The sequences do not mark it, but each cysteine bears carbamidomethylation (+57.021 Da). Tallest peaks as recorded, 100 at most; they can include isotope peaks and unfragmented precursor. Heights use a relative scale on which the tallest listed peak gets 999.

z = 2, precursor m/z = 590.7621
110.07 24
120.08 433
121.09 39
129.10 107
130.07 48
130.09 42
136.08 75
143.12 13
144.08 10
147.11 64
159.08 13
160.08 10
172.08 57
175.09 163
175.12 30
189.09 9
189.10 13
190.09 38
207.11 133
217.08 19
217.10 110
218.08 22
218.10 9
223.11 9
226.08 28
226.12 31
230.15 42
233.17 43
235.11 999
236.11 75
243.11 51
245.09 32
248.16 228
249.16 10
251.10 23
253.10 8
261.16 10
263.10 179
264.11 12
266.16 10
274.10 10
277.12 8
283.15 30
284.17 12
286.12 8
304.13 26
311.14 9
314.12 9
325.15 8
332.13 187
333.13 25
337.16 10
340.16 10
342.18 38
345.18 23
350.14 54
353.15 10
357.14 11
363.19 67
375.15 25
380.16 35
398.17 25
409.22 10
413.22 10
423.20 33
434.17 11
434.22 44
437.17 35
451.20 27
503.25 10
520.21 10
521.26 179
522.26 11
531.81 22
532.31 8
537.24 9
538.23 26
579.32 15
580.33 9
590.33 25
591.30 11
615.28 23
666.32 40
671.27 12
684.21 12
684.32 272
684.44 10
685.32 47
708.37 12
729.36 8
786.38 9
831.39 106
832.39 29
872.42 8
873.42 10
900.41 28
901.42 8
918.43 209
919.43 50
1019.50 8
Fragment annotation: 147.11 -> y1, 248.16 -> y2, 363.19 -> y3, 434.22 -> y4, 521.26 -> y5, 684.32 -> y6, 831.39 -> y7, 918.43 -> y8, 263.10 -> b2, 350.14 -> b3, 129.10 -> y1-H2O, 130.09 -> y1-NH3, 230.15 -> y2-H2O, 345.18 -> y3-H2O, 503.25 -> y5-H2O, 666.32 -> y6-H2O, 900.41 -> y8-H2O, 451.20 -> y8-NH3++, 245.09 -> b2-H2O, 332.13 -> b3-H2O, 235.11 -> a2, 159.08 -> int. SA, 189.09 -> int. DT-CO, 217.08 -> int. DT, 223.11 -> int. YS-CO, 251.10 -> int. YS, 274.10 -> int. SAD, 283.15 -> int. FY-CO, 311.14 -> int. FY, 375.15 -> int. SADT, 380.16 -> int. SFY-H2O, 398.17 -> int. SFY, 437.17 -> int. YSAD, 120.08 -> imm F, 136.08 -> imm Y, 121.09 -> imm F isotope, 236.11 -> a2 isotope, 249.16 -> y2 isotope, 264.11 -> b2 isotope, 333.13 -> b3-H2O isotope, 522.26 -> y5 isotope, 685.32 -> y6 isotope, 832.39 -> y7 isotope, 901.42 -> y8-H2O isotope, 919.43 -> y8 isotope
Sequence: DFSFYSADTK (confidence 0.99)
Chemical formula: C54H73N11O19
Mass error: +1.0 ppm
Explained intensity: 75%
Source protein: Kinesin-like protein KIF16B (KIF16B, Q96L93)
Taxon: Homo sapiens
Observed mass: 1179.510 Da
Residues whose order the peaks leave open: D1-F2

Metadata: This sample is of Homo sapiens origin. Fragmentation technique: HCD.